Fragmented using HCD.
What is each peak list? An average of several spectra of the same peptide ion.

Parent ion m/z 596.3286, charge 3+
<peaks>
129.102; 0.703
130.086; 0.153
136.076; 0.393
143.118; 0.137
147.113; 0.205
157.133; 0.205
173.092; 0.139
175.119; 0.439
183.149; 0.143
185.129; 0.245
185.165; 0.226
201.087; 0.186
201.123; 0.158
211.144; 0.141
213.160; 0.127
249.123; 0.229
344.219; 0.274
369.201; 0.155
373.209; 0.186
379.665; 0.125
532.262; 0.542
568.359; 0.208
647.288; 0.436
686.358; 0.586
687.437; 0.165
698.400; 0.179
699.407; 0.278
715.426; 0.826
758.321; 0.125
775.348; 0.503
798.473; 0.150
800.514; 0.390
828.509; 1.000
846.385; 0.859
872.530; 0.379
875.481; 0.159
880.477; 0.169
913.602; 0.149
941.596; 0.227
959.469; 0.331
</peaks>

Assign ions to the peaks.
175.119 -> y1 | 369.201 -> y3 | 532.262 -> y4 | 647.288 -> y5 | 775.348 -> y6 | 846.385 -> y7 | 959.469 -> y8 | 568.359 -> b5 | 715.426 -> b6 | 828.509 -> b7 | 941.596 -> b8 | 758.321 -> y6-NH3 | 379.665 -> y6-NH3++ | 698.400 -> b6-NH3 | 687.437 -> a6 | 800.514 -> a7 | 913.602 -> a8 | 157.133 -> int(IA-CO) | 185.129 -> int(IA) | 136.076 -> imm(Y)

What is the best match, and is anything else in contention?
{"IRLQGFIIAQDYGHR": "99%"}

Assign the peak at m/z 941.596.
m/z 941.596: b8, the first 8 residues (IRLQGFII), charge 1+.

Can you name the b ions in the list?
b5, b6, b7 and b8.

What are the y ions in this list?
y1, y3, y4, y5, y6, y7 and y8.

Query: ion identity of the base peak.
m/z 828.509 = b7; the first 7 residues (IRLQGFI), charge 1+.